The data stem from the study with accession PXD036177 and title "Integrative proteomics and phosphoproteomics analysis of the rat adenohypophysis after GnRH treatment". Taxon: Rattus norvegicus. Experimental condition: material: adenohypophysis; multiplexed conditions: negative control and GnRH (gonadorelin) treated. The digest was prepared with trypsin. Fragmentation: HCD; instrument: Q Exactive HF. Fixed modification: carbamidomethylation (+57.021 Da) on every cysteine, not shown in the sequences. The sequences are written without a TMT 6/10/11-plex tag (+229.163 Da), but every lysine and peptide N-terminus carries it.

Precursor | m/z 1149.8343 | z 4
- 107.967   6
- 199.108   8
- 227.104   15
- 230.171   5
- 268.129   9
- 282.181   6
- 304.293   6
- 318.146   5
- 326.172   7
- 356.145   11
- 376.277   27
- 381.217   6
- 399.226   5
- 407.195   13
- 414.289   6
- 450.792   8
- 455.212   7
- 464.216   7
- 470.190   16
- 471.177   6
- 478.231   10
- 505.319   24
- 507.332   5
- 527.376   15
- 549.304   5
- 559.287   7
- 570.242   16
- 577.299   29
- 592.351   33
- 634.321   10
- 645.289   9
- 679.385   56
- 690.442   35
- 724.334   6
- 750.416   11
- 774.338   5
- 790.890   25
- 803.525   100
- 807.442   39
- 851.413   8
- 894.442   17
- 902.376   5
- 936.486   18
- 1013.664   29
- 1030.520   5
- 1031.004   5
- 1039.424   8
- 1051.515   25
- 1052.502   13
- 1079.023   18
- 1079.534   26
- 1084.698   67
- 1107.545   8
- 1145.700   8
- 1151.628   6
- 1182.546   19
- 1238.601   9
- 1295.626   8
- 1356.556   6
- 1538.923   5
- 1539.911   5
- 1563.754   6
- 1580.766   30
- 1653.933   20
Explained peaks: 199.108 [int. PT], 227.104 [int. PE], 230.171 [cleaved tag], 282.181 [int. PIA], 318.146 [int. PYG], 326.172 [int. PEV], 356.145 [int. PEE], 376.277 [y1], 399.226 [int. PTSL], 407.195 [int. PPPD], 414.289 [b2], 455.212 [int. PEVE], 470.190 [int. PEEN], 478.231 [int. PPPDA], 505.319 [y2], 527.376 [b3], 570.242 [int. PEVED], 577.299 [int. PPPDAV], 592.351 [y3], 645.289 [int. PTSLMD], 679.385 [y4], 690.442 [b4], 750.416 [y5], 790.890 [y13++], 803.525 [b5], 807.442 [y6], 936.486 [y7], 1013.664 [b7], 1051.515 [y8], 1084.698 [b8], 1107.545 [y20++], 1182.546 [y9], 1295.626 [y10], 1563.754 [y13-NH3], 1580.766 [y13], 1653.933 [b13]
Sequences that fit:
#1 ALLYLPIAPEVEDPEENPYGPPPDAVPTSLMDEGASSEK (0.99)
Theoretical neutral mass: 4595.2923 Da
Precursor error: +3.4 ppm
Bonds covered: 19 of 38
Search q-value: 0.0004
Order not fixed by the main ion series: A1-L2, P6-I7, P9-D13, P14-Y19, G20-V26, P27-S29